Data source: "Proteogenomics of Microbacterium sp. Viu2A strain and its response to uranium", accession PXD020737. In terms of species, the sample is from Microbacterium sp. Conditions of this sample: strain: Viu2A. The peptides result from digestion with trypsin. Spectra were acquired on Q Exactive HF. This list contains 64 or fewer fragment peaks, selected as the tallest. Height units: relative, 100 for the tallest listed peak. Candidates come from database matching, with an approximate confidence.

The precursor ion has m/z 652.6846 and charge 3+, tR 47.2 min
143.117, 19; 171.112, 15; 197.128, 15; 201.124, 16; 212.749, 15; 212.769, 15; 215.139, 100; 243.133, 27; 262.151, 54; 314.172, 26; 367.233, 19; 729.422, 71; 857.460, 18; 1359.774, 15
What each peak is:
y2+	262.151
y6+	729.422
y16++	857.460
b2+	243.133
b3+	314.172
a2+	215.139
AV-CO internal	143.117
AV internal	171.112
SL internal	201.124
Peptide candidates:
1) ELAVAESLDNGKPIKESR (0.60)
2) anything else (0.40)
Observed mass: 1955.032 Da